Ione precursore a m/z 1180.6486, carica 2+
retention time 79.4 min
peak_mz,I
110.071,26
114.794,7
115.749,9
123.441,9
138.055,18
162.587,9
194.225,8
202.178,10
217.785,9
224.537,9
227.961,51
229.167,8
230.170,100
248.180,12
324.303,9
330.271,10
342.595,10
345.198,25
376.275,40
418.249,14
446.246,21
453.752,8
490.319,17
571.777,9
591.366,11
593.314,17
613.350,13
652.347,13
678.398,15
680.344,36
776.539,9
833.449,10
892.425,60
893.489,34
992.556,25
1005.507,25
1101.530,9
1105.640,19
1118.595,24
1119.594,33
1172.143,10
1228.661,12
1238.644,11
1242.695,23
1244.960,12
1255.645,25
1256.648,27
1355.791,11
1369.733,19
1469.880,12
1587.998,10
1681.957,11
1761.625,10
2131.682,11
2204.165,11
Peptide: (tmt)-DTFSPDLLHLVSQSTNK(tmt) (confident)
Modified residues: a TMT 6/10/11-plex tag on the N-terminus and a TMT 6/10/11-plex tag on K17 | Monoisotopic mass: 2359.2789 Da | Explained intensity: 64% | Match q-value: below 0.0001 | Source protein: Myosin-VIIa (ck, Q9V3Z6) | Taxon: Drosophila melanogaster
Marked peaks: 110.071 -> immonium H, 230.170 -> tag ion, 345.198 -> b1, 376.275 -> y1, 418.249 -> a2, 446.246 -> b2, 490.319 -> y2, 591.366 -> y3, 593.314 -> b3, 652.347 -> a4, 678.398 -> y4, 680.344 -> b4, 892.425 -> b6, 893.489 -> y6, 992.556 -> y7, 1005.507 -> b7, 1105.640 -> y8, 1118.595 -> b8, 1119.594 -> b8 isotope, 1172.143 -> precursor-NH3++, 1242.695 -> y9, 1255.645 -> b9, 1256.648 -> b9 isotope, 1355.791 -> y10

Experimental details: Derived from Drosophila melanogaster. Experimental condition: material: embryos; time: 18-24 h after egg laying; extract: anti-HA immunoprecipitation; mixed conditions: BRWD3-HA IP and Oregon-R control IP, 3 replicates each. Cleavage enzyme: trypsin. Measured on Orbitrap Fusion (HCD).